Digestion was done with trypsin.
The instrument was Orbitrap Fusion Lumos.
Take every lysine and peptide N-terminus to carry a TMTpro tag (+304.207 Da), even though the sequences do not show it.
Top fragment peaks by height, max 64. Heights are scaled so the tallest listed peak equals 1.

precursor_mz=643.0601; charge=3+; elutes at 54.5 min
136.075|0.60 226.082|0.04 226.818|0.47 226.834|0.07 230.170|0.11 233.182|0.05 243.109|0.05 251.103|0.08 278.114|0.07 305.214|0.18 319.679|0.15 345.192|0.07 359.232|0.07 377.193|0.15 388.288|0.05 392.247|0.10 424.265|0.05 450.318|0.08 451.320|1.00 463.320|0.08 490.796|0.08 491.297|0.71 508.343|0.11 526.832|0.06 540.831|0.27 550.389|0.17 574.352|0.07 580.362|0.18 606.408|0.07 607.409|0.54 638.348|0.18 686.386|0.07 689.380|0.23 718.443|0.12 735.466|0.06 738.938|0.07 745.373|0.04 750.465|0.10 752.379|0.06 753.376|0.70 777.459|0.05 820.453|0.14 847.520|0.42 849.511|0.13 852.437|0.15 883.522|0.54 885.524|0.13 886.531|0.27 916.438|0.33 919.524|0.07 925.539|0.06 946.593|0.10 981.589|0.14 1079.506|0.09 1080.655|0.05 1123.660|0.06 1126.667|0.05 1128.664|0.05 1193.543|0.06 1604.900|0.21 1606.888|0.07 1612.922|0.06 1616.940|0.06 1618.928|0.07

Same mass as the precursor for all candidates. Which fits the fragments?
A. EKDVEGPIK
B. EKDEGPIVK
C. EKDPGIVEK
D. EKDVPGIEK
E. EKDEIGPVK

Selected: D, EKDVPGIEK.

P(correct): 0.98
Ions assigned:
y1 451.320
y2 580.362
y4 750.465
y5 847.520
y5 2+ 424.265
y6 946.593
b3 981.589
b3 2+ 491.297
b4 1080.655
b4 2+ 540.831
b8 2+ 738.938
whole tag 305.214
Looks chimeric with: SVM[+15.9949]DYYNQGVK, 3+, precursor 643.34. Ions: y2 550.389, y3 607.409, b3 638.348, y4 735.466, b4 753.376, y5 849.511, b5 916.438, b6 1079.506, b7 1193.543